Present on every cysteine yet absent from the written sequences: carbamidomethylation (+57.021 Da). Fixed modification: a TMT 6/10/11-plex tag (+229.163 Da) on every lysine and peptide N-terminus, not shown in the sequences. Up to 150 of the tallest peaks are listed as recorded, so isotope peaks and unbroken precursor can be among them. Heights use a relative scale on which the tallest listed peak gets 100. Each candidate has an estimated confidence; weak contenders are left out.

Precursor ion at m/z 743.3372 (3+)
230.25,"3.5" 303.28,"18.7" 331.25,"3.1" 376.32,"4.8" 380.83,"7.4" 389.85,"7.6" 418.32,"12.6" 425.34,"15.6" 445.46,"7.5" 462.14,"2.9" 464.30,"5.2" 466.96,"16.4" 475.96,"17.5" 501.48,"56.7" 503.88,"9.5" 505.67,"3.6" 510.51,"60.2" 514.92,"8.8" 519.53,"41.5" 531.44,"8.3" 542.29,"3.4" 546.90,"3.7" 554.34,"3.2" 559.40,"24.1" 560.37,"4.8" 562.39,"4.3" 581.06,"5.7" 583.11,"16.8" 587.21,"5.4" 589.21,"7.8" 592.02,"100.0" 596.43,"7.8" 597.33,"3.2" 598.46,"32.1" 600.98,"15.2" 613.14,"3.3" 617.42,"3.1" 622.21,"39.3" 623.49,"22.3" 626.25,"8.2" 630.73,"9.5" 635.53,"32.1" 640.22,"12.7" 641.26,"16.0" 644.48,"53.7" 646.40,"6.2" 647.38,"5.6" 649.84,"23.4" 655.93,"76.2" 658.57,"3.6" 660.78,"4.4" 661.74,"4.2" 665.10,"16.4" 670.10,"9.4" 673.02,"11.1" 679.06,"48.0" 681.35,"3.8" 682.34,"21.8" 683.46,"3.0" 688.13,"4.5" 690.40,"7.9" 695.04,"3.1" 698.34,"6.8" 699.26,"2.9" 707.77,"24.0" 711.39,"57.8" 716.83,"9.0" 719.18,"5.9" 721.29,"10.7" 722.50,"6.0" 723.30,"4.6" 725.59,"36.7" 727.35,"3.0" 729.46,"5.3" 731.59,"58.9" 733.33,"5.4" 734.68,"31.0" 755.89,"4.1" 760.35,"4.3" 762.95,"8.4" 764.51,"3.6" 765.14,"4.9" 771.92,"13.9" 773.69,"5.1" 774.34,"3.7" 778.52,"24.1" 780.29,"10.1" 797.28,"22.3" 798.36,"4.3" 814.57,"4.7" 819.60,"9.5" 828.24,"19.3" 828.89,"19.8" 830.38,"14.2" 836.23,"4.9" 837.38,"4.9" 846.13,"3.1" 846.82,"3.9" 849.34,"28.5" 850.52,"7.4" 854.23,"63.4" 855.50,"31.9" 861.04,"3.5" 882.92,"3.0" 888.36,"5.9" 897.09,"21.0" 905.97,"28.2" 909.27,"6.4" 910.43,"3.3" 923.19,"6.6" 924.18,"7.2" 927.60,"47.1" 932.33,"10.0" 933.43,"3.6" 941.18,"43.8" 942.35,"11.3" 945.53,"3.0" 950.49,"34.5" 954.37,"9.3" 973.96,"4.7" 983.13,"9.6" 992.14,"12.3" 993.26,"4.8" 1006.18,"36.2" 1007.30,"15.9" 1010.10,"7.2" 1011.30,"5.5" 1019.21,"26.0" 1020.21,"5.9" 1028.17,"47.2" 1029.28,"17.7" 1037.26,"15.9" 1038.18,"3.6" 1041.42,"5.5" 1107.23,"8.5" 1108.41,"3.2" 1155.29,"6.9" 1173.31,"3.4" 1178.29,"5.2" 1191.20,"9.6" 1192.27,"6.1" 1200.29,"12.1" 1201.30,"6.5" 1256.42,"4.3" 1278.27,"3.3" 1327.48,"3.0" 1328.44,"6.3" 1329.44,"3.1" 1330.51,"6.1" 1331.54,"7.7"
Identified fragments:
303.28  y2 +QR
418.32  y3 +D
682.34  y5 +YT
797.28  y6 +D
854.23  y7 +G
941.18  y8 +S
1028.17  y9 +S
514.92  y9 2+
640.22  y11 2+ +SY
725.59  y13 2+ +AT
849.34  b6
950.49  b7 +T
1037.26  b8 +S
600.98  b9 2+ +Y
644.48  b10 2+ +S
855.50  b14 2+
905.97  b15 2+ +T
780.29  y6-NH3
760.35  b5-H2O
932.33  b7-H2O
592.02  b9-H2O 2+
635.53  b10-H2O 2+
679.06  b11-H2O 2+
897.09  b15-H2O 2+
954.37  b16-H2O 2+
716.83  y13-H2O 2+ or b12 2+
683.46  y5 M+1
798.36  y6 M+1
850.52  b6 M+1
933.43  b7-H2O M+1
942.35  y8 M+1
1029.28  y9 M+1
1038.18  b8 M+1
Call: CSSTLATSYSSGDYTDQR, probability 99%
Modified residues: only the fixed ones | Chemical formula: C88[13C]4H143N24[15N]O37S | Calculated mass: 2226.9902 Da | Precursor error: -0.2 ppm | Explained intensity: 37% | Source protein: Neuroendocrine convertase 1 (PCSK1, P29120) | Precursor neutral mass: 2226.990 Da | Order taken from the database: C1-L5, Q17-R18

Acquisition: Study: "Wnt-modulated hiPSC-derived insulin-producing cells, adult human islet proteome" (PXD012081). Taxonomy: Homo sapiens. Protease for the digest: trypsin. Measured on Orbitrap Fusion (CID). Fragment tolerance: 0.5 m/z.